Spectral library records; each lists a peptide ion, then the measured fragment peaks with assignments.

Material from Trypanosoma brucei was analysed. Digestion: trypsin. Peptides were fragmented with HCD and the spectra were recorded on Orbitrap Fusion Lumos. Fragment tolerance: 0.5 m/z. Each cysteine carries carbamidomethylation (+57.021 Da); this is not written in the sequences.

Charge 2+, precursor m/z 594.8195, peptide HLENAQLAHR
110.1	100	?
111.1	8	?
129.2	11	?
131.1	5	?
138.1	6	?
149.0	4	?
175.2	28	y1
178.1	8	?
206.1	4	?
221.1	4	?
223.2	65	a2
224.1	10	?
239.2	7	?
249.1	5	?
251.2	61	b2
252.2	9	?
262.2	4	?
267.1	9	?
268.1	4	?
284.2	4	?
285.1	5	?
288.3	21	?
289.2	10	?
295.2	5	y2-NH3
312.2	7	y2
355.2	6	?
356.1	6	?
357.1	5	?
362.2	19	b3-H2O
363.2	4	?
380.2	6	b3
383.2	8	y3
449.5	4	?
494.2	4	b4
496.3	8	y4
526.3	5	?
531.4	4	?
535.3	7	?
558.4	4	?
560.3	4	?
562.8	5	?
565.2	5	b5
576.4	32	?
577.4	17	?
586.1	17	precursor-H2O++
587.0	5	?
624.4	9	y5
693.4	4	b6
695.5	10	y6
696.5	5	y6 iso1
792.5	6	y7-NH3
809.5	25	y7
810.5	12	y7 iso1
877.5	7	b8
878.6	6	?
920.6	8	y8-H2O
921.5	21	y8-NH3
922.6	7	y8-NH3 iso1
938.6	94	y8
939.6	46	y8 iso1
1034.6	5	y9-NH3
1050.6	9	?
1051.6	56	y9
1052.6	28	y9 iso1
Conf.: 0.99

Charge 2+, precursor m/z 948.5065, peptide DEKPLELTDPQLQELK
183.2	10	?
211.2	10	?
217.2	6	a2
226.2	8	?
240.2	10	?
242.2	5	y2-H2O
245.1	5	b2
258.2	6	?
260.2	10	y2
337.2	6	?
339.3	7	?
340.2	18	?
355.2	7	b3-H2O
371.3	12	y3-H2O
373.3	6	b3
389.3	6	y3
453.4	10	b4-NH3
467.3	7	?
468.3	7	?
470.3	5	b4
500.3	6	y4-NH3
517.4	10	y4
536.4	5	y9++
555.3	5	?
583.4	7	b5
596.4	8	?
597.3	4	?
630.4	9	y5
633.5	4	?
651.5	5	?
669.4	17	?
709.4	7	?
712.5	10	b6
762.6	10	y13++
797.5	8	a7
825.5	7	b7
826.8	15	y14++
837.7	4	y7-H2O
838.6	5	y7-NH3
855.6	100	y7
856.6	29	y7 iso1
891.3	5	y15++
894.6	6	?
926.6	6	b8
970.6	15	y8
971.6	5	y8 iso1
1007.6	4	?
1041.6	17	b9
1042.6	6	b9 iso1
1071.6	27	y9
1072.6	11	y9 iso1
1135.8	6	?
1184.8	24	y10
1185.7	12	y10 iso1
1264.7	6	?
1266.7	5	b11
1295.8	4	y11-H2O
1313.8	19	y11
1314.8	10	y11 iso1
1426.9	9	y12
1427.8	5	y12 iso1
1507.9	4	b13
1523.9	70	y13
1524.9	44	y13 iso1
Conf.: 0.99

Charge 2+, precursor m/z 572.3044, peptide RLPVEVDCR
110.1	14	?
112.2	7	?
117.1	7	?
129.1	24	a1
130.1	29	?
131.1	23	?
145.1	12	?
147.1	10	?
149.1	13	?
157.1	14	y1-H2O
158.1	12	?
159.1	55	?
160.1	12	?
169.1	7	?
173.1	10	?
175.1	20	y1
183.2	7	?
186.1	10	?
187.1	27	?
201.1	12	?
223.1	8	?
225.2	18	?
228.2	8	?
242.2	8	a2
244.2	8	?
249.1	9	?
255.2	7	?
258.1	9	?
270.2	10	b2
272.2	10	?
273.2	7	?
276.2	7	?
316.1	7	?
318.2	11	y2-NH3
323.2	7	?
335.2	100	y2
336.2	12	?
390.3	8	?
391.3	7	?
436.5	9	?
463.2	11	?
481.2	8	?
485.0	16	?
537.3	11	?
538.3	12	?
543.2	9	?
554.3	21	?
555.2	10	?
564.0	20	?
595.4	14	b5
666.4	9	?
675.5	7	?
737.5	11	?
738.4	8	?
764.5	7	?
792.5	8	b7-NH3
809.5	60	b7
810.5	29	b7 iso1
871.5	8	?
874.5	19	y7
875.4	9	y7 iso1
877.6	7	?
916.6	14	?
987.5	8	y8
Conf.: 0.99

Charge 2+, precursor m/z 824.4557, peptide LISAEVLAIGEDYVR
159.1	27	?
173.1	14	?
175.1	36	y1
199.2	61	a2
227.2	25	b2
230.2	12	?
249.1	13	?
257.1	12	?
288.1	32	?
296.2	15	b3-H2O
300.1	15	?
314.2	17	b3
327.2	24	?
354.1	16	?
355.1	12	?
367.2	14	b4-H2O
369.2	12	?
383.3	15	?
385.2	13	b4
387.2	24	?
401.3	24	?
424.3	14	?
425.2	44	?
426.2	24	?
437.3	38	y3
455.2	13	?
472.2	13	?
482.4	20	?
500.3	23	?
510.3	13	?
514.4	14	b5
552.3	22	y4
553.4	13	?
571.3	16	?
587.4	13	?
613.5	19	b6
681.4	15	y5
684.4	17	?
700.4	13	?
738.4	100	y6
739.4	21	y6 iso1
806.4	18	?
807.4	15	?
815.1	26	?
851.5	51	y7
852.5	20	y7 iso1
922.5	89	y8
923.6	33	y8 iso1
928.6	15	?
929.6	17	?
1035.6	88	y9
1036.6	38	y9 iso1
1091.7	29	?
1092.7	59	?
1093.7	29	?
1134.7	43	y10
1135.7	18	y10 iso1
1205.8	24	?
1206.8	17	?
1263.7	31	y11
1264.7	19	y11 iso1
1334.8	15	y12
1421.8	62	y13
1422.8	44	y13 iso1
Conf.: 0.99